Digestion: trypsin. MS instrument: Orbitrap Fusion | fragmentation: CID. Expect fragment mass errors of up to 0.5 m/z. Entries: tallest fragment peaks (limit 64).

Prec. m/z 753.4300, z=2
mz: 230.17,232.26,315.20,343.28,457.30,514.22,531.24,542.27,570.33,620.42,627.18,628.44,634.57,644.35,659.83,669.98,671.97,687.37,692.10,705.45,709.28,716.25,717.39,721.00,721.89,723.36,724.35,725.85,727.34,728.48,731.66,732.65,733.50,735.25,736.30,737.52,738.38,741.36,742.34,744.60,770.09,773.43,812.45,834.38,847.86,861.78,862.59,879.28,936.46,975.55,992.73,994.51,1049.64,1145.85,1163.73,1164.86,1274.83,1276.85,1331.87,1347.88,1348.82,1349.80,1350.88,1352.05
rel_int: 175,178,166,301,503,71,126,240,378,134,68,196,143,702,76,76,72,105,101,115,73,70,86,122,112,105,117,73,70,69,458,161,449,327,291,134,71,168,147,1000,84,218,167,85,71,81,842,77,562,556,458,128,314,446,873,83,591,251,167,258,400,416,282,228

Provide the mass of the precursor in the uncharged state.
It comes to 1504.845 Da, via (m/z − 1.00728) × 2.

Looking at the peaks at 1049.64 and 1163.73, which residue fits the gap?
That is a gap of 114.09, so it matches asparagine (N) (residue mass 114.04).

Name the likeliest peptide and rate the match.
(tmt)-LNLYELK(ac)EGR, 99%

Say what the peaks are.
232.26 -> y2; 531.24 -> y4; 644.35 -> y5; 773.43 -> y6; 936.46 -> y7; 1049.64 -> y8; 1163.73 -> y9; 343.28 -> b1; 457.30 -> b2; 570.33 -> b3; 733.50 -> b4; 862.59 -> b5; 975.55 -> b6; 1274.83 -> b8; 1331.87 -> b9; 514.22 -> y4-NH3; 315.20 -> a1; 542.27 -> a3; 705.45 -> a4; 744.60 -> prec-H2O²⁺; 1164.86 -> y9+i

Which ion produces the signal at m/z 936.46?
The signal at m/z 936.46 is annotated y7: the last 7 residues (YELKEGR), charge 1+.

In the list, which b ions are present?
b1, b2, b3, b4, b5, b6, b8 and b9.

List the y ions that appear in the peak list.
y2, y4, y5, y6, y7, y8 and y9.

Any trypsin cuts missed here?
No missed cleavages.